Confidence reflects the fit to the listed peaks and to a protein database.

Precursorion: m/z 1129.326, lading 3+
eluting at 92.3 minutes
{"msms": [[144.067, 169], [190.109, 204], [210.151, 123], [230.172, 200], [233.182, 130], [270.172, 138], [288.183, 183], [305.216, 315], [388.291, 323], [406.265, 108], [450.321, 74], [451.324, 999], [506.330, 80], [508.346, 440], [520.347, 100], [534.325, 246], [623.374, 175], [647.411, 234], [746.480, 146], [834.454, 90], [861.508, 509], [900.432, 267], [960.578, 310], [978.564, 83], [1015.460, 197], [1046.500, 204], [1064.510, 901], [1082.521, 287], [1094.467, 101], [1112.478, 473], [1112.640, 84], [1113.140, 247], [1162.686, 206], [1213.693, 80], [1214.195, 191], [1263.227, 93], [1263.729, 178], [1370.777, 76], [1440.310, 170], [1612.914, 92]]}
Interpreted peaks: 451.324 = y1 +K(+304.21), 508.346 = y2 +G, 623.374 = y3 +D, 978.564 = y7, 1162.686 = y9 +AL, 1213.693 = y21²⁺, 1263.227 = y22²⁺ +V, 406.265 = b1 +(+304.21)-T, 534.325 = b3 +GA, 647.411 = b4 +I, 746.480 = b5 +V, 861.508 = b6 +D, 960.578 = b7 +V, 1112.640 = b19²⁺, 506.330 = a3, 305.216 = whole tag, 1214.195 = y21²⁺ iso1, 1263.729 = y22²⁺ iso1
Possible identities:
1. (+304.21)-TGAIVDVPVGEELLGRVVDALGNAIDGK(+304.21) (prob. 90%)
Elemental formula: C137[13C]14H255N35[15N]4O47; Explained intensity: 49%; Source protein: ATP synthase F(1) complex subunit alpha, mitochondrial (Atp5f1a, Q03265); Observed mass: 3384.956 Da; Order not shown by the fragments: G2-A3, P8-D19, A20-L21, G22-I25

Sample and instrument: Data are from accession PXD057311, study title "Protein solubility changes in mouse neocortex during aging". The sample was prepared from Mus musculus. The sample: run type: fraction series; material: neocortex; fraction: basic pH fraction 20. The proteins were cleaved with trypsin. MS2 spectra: HCD, acquired on Orbitrap Exploris 480.